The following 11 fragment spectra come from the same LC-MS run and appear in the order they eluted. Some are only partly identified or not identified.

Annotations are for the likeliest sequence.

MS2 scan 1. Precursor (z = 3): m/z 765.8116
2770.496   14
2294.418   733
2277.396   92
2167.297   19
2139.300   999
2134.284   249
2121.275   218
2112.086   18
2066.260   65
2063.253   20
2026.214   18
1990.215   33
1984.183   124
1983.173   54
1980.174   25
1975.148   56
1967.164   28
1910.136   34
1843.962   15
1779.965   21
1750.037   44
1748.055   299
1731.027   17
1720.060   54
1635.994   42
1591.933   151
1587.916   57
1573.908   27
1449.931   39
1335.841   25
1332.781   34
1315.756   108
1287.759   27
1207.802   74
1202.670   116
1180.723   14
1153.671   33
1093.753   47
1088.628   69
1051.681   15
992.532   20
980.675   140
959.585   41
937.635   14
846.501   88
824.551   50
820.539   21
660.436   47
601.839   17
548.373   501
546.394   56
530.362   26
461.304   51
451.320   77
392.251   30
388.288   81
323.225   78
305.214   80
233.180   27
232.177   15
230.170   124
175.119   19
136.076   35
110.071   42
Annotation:
451.320 → y1 +K(+304.21)
548.373 → y2 +P
980.675 → y3 +K(+304.21)
1093.753 → y4 +I
1207.802 → y5 +N
1449.931 → y7 +LE
1635.994 → y9 +GE
1750.037 → y10 +N
546.394 → b2 +LK(+304.21)
660.436 → b3 +N
846.501 → b5 +GE
959.585 → b6 +L
1088.628 → b7 +E
1202.670 → b8 +N
601.839 → b8++
1315.756 → b9 +I
1748.055 → b10 +K(+304.21)
530.362 → y2-H2O
1731.027 → b10-NH3
1287.759 → a9
1720.060 → a10
305.214 → tag ion
Proposed sequence: LK(+304.21)NGELENIK(+304.21)PK(+304.21) (0.99)
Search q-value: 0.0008
Neutral mass: 2294.413 Da

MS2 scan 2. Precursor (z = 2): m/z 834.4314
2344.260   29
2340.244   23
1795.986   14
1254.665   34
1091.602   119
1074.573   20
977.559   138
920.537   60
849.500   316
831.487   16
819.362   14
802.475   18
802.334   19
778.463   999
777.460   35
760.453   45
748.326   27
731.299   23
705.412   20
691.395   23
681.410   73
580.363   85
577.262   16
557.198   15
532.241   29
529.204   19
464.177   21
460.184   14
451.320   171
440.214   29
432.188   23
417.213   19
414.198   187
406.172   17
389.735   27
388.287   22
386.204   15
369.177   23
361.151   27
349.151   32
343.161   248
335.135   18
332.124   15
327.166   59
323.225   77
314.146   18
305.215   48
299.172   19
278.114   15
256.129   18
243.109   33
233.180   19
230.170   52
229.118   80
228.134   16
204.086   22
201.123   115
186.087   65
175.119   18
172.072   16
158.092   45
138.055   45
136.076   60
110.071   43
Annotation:
451.320 → y1 +K(+304.21)
580.363 → y2 +E
681.410 → y3 +T
778.463 → y4 +P
849.500 → y5 +A
920.537 → y6 +A
977.559 → y7 +G
1091.602 → y8 +N
1254.665 → y9 +Y
229.118 → b2 +DI
343.161 → b3 +N
414.198 → b4 +A
577.262 → b5 +Y
748.326 → b7 +NG
819.362 → b8 +A
760.453 → y4-H2O
831.487 → y5-H2O
1074.573 → y8-NH3
731.299 → b7-NH3
802.334 → b8-NH3
201.123 → a2
386.204 → a4
158.092 → int NA-CO
172.072 → int NG
186.087 → int NA
228.134 → int IN
243.109 → int NGA
278.114 → int YN
299.172 → int INA
314.146 → int NGAA
335.135 → int YNG
349.151 → int NAY
406.172 → int AYNG
136.076 → immonium Y
305.215 → tag ion
Proposed sequence: DINAYNGAAPTEK(+304.21) (0.99)
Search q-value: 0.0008
Neutral mass: 1666.848 Da

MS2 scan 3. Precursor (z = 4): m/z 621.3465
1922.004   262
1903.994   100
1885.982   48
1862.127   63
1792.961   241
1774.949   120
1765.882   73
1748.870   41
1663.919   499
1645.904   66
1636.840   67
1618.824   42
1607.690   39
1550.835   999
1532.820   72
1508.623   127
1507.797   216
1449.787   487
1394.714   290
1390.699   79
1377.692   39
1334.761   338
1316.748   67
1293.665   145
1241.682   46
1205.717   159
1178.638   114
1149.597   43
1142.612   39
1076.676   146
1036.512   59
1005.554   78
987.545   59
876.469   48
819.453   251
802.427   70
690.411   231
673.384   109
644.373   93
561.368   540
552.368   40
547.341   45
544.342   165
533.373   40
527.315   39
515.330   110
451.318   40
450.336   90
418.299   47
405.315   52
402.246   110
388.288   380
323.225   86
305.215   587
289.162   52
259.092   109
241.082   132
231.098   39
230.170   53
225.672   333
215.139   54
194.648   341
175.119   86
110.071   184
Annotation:
175.119 → y1 +R
289.162 → y2 +N
402.246 → y3 +I
515.330 → y4 +I
644.373 → y5 +E
1076.676 → y6 +K(+304.21)
1205.717 → y7 +E
1334.761 → y8 +E
1449.787 → y9 +D
1550.835 → y10 +T
1663.919 → y11 +L
1792.961 → y12 +E
1922.004 → y13 +E
561.368 → b2 +(+304.21)-KQ
690.411 → b3 +E
819.453 → b4 +E
1316.748 → y8-H2O
1532.820 → y10-H2O
1645.904 → y11-H2O
1774.949 → y12-H2O
1903.994 → y13-H2O
544.342 → b2-NH3
673.384 → b3-NH3
802.427 → b4-NH3
405.315 → a1
533.373 → a2
1241.682 → precursor++
215.139 → int LT
231.098 → int EE-CO
241.082 → int EE-H2O
259.092 → int EE
305.215 → tag ion
Proposed sequence: (+304.21)-KQEELTDEEK(+304.21)EIINR (0.60); K(+304.21)QEELTDEEK(+304.21)EIINR (0.35)
These differ only in where the modification sits.
Neutral mass: 2481.357 Da

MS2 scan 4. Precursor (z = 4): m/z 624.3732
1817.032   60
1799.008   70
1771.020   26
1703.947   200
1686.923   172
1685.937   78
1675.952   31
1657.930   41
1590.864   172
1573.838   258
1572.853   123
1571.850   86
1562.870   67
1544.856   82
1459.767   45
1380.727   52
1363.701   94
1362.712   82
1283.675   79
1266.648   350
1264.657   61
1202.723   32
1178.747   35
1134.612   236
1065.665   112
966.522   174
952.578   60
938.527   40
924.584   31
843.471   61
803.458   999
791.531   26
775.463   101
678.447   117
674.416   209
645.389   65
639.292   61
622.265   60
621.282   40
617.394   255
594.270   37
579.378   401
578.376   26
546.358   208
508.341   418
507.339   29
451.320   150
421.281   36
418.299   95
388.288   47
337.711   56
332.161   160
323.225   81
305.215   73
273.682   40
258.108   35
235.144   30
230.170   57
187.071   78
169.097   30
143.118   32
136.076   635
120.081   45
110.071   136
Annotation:
451.320 → y1 +K(+304.21)
508.341 → y2 +G
579.378 → y3 +A
678.447 → y4 +V
791.531 → y5 +L
639.292 → b5
1283.675 → b8 +PDK(+304.21)
1380.727 → b9 +P
1590.864 → b11 +PI
1703.947 → b12 +L
1817.032 → b13 +L
621.282 → b5-H2O
622.265 → b5-NH3
1266.648 → b8-NH3
1362.712 → b9-H2O
1363.701 → b9-NH3
1459.767 → b10-H2O
1572.853 → b11-H2O
1573.838 → b11-NH3
1685.937 → b12-H2O
1686.923 → b12-NH3
843.471 → b12-H2O++
1799.008 → b13-H2O
1562.870 → a11
1675.952 → a12
421.281 → int PPIL
645.389 → int PDK(+304.21)
952.578 → int PDK(+304.21)PPI
110.071 → immonium H
305.215 → tag ion
Proposed sequence: QMELHPDK(+304.21)PPILLVAGK(+304.21) (0.99)
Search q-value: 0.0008
Neutral mass: 2493.464 Da

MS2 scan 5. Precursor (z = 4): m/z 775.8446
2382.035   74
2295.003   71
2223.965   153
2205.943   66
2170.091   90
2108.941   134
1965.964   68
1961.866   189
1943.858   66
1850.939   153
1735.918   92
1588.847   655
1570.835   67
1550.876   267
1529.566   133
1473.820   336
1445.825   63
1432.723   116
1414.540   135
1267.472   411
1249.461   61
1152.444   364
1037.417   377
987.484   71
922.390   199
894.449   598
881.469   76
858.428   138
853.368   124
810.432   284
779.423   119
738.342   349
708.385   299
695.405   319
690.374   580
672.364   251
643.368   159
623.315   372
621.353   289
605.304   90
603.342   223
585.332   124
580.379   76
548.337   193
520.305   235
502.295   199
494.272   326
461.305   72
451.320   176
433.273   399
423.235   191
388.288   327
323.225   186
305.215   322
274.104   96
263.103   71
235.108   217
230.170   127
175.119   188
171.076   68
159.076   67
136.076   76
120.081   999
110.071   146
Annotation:
175.119 → y1 +R
423.235 → y3 +TF
494.272 → y4 +A
623.315 → y5 +E
738.342 → y6 +D
853.368 → y7 +D
433.273 → b1 +(+304.21)-Q
520.305 → b2 +S
621.353 → b3 +T
708.385 → b4 +S
779.423 → b5 +A
894.449 → b6 +D
1473.820 → b8 +FK(+304.21)
1588.847 → b9 +D
1735.918 → b10 +F
1850.939 → b11 +D
1965.964 → b12 +D
605.304 → y5-H2O
922.390 → y8-H3PO4
1037.417 → y9-H3PO4
1152.444 → y10-H3PO4
1267.472 → y11-H3PO4
1414.540 → y12-H3PO4
1529.566 → y13-H3PO4
1961.866 → y14-H3PO4
2108.941 → y15-H3PO4
2223.965 → y16-H3PO4
2295.003 → y17-H3PO4
2382.035 → y18-H3PO4
502.295 → b2-H2O
603.342 → b3-H2O
690.374 → b4-H2O
1570.835 → b9-H2O
1445.825 → a8
159.076 → int SA
235.108 → int DF-CO
263.103 → int DF
274.104 → int SAD
548.337 → int K(+304.21)D
580.379 → int FK(+304.21)
695.405 → int DFK(+304.21)
810.432 → int DFK(+304.21)D
120.081 → immonium F
305.215 → tag ion
Proposed sequence: (+304.21)-QSTSADFK(+304.21)DFDDDS(+79.97)DDEATFR (0.99)
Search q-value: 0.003
Neutral mass: 3099.349 Da

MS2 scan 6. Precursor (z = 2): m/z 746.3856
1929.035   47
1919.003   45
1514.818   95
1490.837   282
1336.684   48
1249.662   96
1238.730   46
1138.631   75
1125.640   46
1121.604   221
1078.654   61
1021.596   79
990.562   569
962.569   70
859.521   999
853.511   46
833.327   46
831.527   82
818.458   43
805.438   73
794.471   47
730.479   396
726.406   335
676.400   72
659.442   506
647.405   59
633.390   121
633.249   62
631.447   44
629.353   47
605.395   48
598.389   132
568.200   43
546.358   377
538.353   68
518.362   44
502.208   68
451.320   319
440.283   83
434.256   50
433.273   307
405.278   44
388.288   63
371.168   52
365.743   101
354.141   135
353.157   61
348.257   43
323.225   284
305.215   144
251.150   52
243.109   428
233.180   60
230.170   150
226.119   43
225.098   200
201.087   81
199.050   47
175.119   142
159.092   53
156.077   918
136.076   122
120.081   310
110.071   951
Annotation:
156.077 → y1 +H
243.109 → y2 +S
371.168 → y3 +Q
502.208 → y4 +M
633.249 → y5 +M
833.327 → y7 +AE
433.273 → b1 +(+304.21)-Q
546.358 → b2 +L
659.442 → b3 +L
730.479 → b4 +A
859.521 → b5 +E
990.562 → b6 +M
1121.604 → b7 +M
1249.662 → b8 +Q
1336.684 → b9 +S
225.098 → y2-H2O
353.157 → y3-H2O
354.141 → y3-NH3
405.278 → a1
518.362 → a2
631.447 → a3
831.527 → a5
962.569 → a6
201.087 → int AE
110.071 → immonium H
305.215 → tag ion
Proposed sequence: (+304.21)-QLLAEMMQSH (0.99)
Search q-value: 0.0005
Neutral mass: 1490.757 Da

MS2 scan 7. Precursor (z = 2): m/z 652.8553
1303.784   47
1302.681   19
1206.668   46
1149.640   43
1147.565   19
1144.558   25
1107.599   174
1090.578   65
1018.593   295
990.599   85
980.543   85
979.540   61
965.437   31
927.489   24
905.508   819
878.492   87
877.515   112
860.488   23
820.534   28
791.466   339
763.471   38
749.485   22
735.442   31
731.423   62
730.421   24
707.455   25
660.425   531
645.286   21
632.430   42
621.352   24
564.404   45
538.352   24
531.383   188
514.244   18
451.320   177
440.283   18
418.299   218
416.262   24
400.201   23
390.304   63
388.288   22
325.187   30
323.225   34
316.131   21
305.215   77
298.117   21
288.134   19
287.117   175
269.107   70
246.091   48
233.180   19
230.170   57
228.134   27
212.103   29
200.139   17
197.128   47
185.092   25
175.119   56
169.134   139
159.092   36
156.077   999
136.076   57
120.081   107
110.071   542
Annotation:
156.077 → y1 +H
287.117 → y2 +M
400.201 → y3 +L
514.244 → y4 +N
645.286 → y5 +M
418.299 → b1 +(+304.21)-L
531.383 → b2 +L
660.425 → b3 +E
791.466 → b4 +M
905.508 → b5 +N
1018.593 → b6 +L
1149.640 → b7 +M
269.107 → y2-H2O
390.304 → a1
632.430 → a3
763.471 → a4
877.515 → a5
990.599 → a6
200.139 → int NL-CO
228.134 → int NL
246.091 → int MN
110.071 → immonium H
305.215 → tag ion
Proposed sequence: (+304.21)-LLEMNLMH (0.99)
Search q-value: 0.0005
Neutral mass: 1303.696 Da

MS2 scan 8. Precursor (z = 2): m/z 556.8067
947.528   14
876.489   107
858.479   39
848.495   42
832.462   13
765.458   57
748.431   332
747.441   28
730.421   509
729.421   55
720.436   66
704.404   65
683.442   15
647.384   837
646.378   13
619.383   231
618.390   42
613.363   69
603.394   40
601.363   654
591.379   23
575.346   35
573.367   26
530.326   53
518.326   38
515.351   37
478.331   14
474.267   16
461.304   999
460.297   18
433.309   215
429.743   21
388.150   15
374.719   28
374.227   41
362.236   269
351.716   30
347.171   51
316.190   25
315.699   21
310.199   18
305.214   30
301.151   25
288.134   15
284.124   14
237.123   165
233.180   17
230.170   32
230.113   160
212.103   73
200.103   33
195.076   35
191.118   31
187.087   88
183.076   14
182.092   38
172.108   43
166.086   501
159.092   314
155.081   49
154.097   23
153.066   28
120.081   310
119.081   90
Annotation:
166.086 → y1 +F
237.123 → y2 +A
362.236 → b1 +(+304.21)-G
461.304 → b2 +V
647.384 → b3 +W
748.431 → b4 +T
876.489 → b5 +Q
947.528 → b6 +A
347.171 → y3-H2O
730.421 → b4-H2O
858.479 → b5-H2O
433.309 → a2
619.383 → a3
720.436 → a4
848.495 → a5
172.108 → int QA-CO
200.103 → int QA
212.103 → int TQ-H2O
230.113 → int TQ
288.134 → int WT
301.151 → int TQA
120.081 → immonium F
159.092 → immonium W
305.214 → tag ion
Proposed sequence: (+304.21)-GVWTQAF (0.98)
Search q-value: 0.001
Neutral mass: 1111.599 Da

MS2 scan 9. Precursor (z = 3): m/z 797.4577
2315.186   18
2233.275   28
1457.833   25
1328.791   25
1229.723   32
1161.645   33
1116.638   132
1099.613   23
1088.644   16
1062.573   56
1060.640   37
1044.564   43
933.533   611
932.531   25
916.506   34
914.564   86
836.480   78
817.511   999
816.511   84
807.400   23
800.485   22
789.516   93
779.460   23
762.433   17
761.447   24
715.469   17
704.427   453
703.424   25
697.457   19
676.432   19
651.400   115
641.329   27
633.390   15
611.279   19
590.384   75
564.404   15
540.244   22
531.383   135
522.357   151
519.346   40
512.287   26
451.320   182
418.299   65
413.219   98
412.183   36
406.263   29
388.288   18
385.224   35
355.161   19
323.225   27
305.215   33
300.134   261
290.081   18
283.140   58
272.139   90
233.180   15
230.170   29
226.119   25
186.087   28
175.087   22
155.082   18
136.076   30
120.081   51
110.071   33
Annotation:
451.320 → y1 +K(+304.21)
522.357 → y2 +A
651.400 → y3 +E
779.460 → y4 +Q
836.480 → y5 +G
933.533 → y6 +P
1062.573 → y7 +E
1161.645 → y8 +V
406.263 → b1 +(+304.21)-T
519.346 → b2 +L
590.384 → b3 +A
704.427 → b4 +N
817.511 → b5 +L
914.564 → b6 +P
1116.638 → b7 +W(+15.99)
1229.723 → b8 +I
1328.791 → b9 +V
1457.833 → b10 +E
633.390 → y3-H2O
761.447 → y4-H2O
762.433 → y4-NH3
916.506 → y6-NH3
1044.564 → y7-H2O
800.485 → b5-NH3
1099.613 → b7-NH3
676.432 → a4
789.516 → a5
1088.644 → a7
155.082 → int PG
186.087 → int AN
272.139 → int PW(+15.99)-CO
283.140 → int PGQ
300.134 → int PW(+15.99)
412.183 → int EPGQ
413.219 → int LPW(+15.99)
512.287 → int PW(+15.99)IV
641.329 → int PW(+15.99)IVE
305.215 → tag ion
Proposed sequence: (+304.21)-TLANLPW(+15.99)IVEPGQEAK(+304.21) (0.75)
Neutral mass: 2389.351 Da

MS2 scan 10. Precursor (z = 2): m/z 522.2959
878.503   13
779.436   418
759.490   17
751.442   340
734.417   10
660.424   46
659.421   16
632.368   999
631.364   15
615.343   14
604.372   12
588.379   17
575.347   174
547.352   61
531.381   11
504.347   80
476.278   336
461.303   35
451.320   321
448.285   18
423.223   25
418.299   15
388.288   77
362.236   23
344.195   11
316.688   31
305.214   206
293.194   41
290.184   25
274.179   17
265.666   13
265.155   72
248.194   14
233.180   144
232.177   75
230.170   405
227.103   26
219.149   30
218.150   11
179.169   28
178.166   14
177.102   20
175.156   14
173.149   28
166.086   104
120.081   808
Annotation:
166.086 → y1 +F
265.155 → y2 +V
362.236 → b1 +(+304.21)-G
476.278 → b2 +N
575.347 → b3 +V
632.368 → b4 +G
779.436 → b5 +F
878.503 → b6 +V
615.343 → b4-NH3
448.285 → a2
547.352 → a3
604.372 → a4
751.442 → a5
120.081 → immonium F
305.214 → tag ion
Proposed sequence: (+304.21)-GNVGFVF (0.98)
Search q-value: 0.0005
Neutral mass: 1042.577 Da

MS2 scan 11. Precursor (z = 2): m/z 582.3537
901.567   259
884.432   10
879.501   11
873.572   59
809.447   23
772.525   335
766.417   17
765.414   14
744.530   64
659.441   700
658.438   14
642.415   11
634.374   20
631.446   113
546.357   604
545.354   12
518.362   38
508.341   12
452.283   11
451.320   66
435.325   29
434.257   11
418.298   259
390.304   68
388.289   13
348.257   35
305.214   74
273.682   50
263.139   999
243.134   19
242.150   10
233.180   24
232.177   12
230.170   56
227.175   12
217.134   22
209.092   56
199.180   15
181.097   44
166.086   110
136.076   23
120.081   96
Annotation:
166.086 → y1 +F
263.139 → y2 +P
418.298 → b1 +(+304.21)-L
546.357 → b2 +Q
659.441 → b3 +L
772.525 → b4 +L
901.567 → b5 +E
642.415 → b3-NH3
390.304 → a1
518.362 → a2
631.446 → a3
744.530 → a4
873.572 → a5
199.180 → int LL-CO
227.175 → int LL
242.150 → int QL
243.134 → int LE
120.081 → immonium F
305.214 → tag ion
Proposed sequence: (+304.21)-LQLLEPF (0.98)
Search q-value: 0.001
Neutral mass: 1162.693 Da

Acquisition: Organism of origin: Rattus norvegicus. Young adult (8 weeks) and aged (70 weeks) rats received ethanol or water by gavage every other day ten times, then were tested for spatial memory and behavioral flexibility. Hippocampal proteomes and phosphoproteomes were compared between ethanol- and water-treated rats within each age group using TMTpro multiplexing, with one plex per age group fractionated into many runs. Sample conditions: material: hippocampus; time: young adult (8 weeks old at start); tmt mix: ethanol gavage and water gavage rats; fraction: 9. Digestion: trypsin. Acquisition instrument: Q Exactive HF.